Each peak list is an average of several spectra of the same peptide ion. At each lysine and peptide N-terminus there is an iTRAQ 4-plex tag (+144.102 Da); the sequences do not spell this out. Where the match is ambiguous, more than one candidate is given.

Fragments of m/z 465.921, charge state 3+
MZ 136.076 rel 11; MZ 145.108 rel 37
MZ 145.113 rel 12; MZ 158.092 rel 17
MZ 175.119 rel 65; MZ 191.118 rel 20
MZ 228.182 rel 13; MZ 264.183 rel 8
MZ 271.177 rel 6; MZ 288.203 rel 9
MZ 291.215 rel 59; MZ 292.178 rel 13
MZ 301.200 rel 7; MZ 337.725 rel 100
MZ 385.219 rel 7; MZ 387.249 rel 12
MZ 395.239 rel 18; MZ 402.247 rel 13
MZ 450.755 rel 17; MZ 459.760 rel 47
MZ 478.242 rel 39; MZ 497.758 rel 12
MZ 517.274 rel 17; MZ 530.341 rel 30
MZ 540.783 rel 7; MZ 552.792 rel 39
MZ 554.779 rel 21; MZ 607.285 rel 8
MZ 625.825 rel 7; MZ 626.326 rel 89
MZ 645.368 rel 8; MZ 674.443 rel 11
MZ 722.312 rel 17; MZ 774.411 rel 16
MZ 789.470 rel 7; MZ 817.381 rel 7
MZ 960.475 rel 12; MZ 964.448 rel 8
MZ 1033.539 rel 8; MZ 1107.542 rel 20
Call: FADEDKNLR
Confidence in the match: almost certain
Formula: C55[13C]6H98N16[15N]2O19
Calculated monoisotopic mass: 1394.7398 Da
Intensity explained: 63%
Backbone bonds with an ion: 8 of 8
Annotation:
145.108 intact tag
158.092 y1-NH3
175.119 y1
264.183 a1
271.177 y2-NH3
288.203 y2
292.178 b1
337.725 y4²⁺
385.219 y3-NH3
387.249 internal KN
395.239 y5²⁺
402.247 y3
450.755 y6-H2O²⁺
459.760 y6²⁺
478.242 b3
497.758 b6²⁺
517.274 y7²⁺
552.792 y8²⁺
554.779 b7²⁺
607.285 b4
674.443 y4
722.312 b5
789.470 y5
1033.539 y7

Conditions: Taxonomy: Plasmodium falciparum. Method used for fragmentation: HCD.